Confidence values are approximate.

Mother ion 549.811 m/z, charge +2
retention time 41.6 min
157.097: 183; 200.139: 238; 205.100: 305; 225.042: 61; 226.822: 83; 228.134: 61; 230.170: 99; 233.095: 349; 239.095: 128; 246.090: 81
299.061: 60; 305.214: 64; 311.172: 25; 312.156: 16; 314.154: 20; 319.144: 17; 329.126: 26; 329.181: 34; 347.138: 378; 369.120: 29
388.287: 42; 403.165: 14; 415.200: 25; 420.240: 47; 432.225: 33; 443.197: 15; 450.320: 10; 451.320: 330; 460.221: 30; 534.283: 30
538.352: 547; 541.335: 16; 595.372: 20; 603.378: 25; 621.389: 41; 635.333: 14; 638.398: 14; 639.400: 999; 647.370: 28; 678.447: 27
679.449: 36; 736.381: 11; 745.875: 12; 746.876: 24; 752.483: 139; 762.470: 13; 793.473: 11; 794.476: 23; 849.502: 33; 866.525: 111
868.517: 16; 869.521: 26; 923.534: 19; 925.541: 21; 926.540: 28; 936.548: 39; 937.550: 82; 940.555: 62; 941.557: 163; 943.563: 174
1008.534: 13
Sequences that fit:
- TMNITSK[+304.2071]	98%
Formula: C40[13C]7H84N10[15N]2O15S
Calculated mass: 1097.6075 Da
Explained intensity: 69%
Bond coverage: 5 of 6
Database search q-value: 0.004
Neutral mass: 1097.607 Da
Residues whose order the peaks leave open: T1-M2
Fragment annotation: 200.139: int(NI-CO) | 205.100: a(2) | 228.134: int(NI) | 233.095: b(2) | 246.090: int(MN) | 305.214: intact tag | 311.172: int(NIT-H2O) | 319.144: a(3) | 329.126: b(3)-H2O | 329.181: int(NIT) | 347.138: b(3) | 432.225: a(4) | 443.197: b(4)-NH3 | 451.320: y(1) | 460.221: b(4) | 538.352: y(2) | 621.389: y(3)-H2O | 639.400: y(3) | 752.483: y(4) | 849.502: y(5)-NH3 | 866.525: y(5)

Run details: The proteins had been digested by trypsin. Instrument: Orbitrap Fusion Lumos.